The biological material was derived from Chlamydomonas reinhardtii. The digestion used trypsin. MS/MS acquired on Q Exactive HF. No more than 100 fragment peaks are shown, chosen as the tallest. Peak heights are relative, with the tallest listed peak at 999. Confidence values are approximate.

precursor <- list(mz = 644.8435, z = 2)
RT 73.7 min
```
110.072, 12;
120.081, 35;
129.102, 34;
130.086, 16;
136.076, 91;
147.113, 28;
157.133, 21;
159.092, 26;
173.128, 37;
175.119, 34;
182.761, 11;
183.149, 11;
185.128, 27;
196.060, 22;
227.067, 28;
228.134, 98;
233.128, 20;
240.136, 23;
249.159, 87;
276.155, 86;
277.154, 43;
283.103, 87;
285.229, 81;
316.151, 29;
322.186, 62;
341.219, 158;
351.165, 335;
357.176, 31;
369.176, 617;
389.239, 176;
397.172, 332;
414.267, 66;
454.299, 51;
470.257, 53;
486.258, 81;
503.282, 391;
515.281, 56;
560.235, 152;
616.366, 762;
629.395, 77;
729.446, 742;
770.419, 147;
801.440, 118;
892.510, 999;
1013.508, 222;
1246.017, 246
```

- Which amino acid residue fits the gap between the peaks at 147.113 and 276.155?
  It works out to 129.042, which fits glutamate (E) (residue mass 129.043).

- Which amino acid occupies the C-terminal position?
  K, lysine.

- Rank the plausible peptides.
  {"(pyro)-QDGIYIINLEK": "99%"}

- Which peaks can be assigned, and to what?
  129.102 (y1-H2O); 130.086 (y1-NH3); 136.076 (imm. Y); 147.113 (y1); 227.067 (b2); 228.134 (int IN); 249.159 (int IY-CO); 276.155 (y2); 277.154 (int IY); 341.219 (int IIN); 357.176 (int NLE); 369.176 (a4); 389.239 (y3); 397.172 (b4); 454.299 (int IINL); 470.257 (int INLE); 486.258 (y4-NH3); 503.282 (y4); 560.235 (b5); 616.366 (y5); 729.446 (y6); 892.510 (y7)

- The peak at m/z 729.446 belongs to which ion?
  m/z 729.446 is assigned as y6, that is, the last 6 residues (IINLEK), charge 1+.

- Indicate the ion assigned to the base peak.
  The ion at m/z 892.510 is y7, corresponding to the last 7 residues (YIINLEK), charge 1+.

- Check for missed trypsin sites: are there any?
  Missed cleavages: none.

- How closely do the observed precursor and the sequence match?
  We calculate m/z 644.8428, so the error is +1.1 ppm.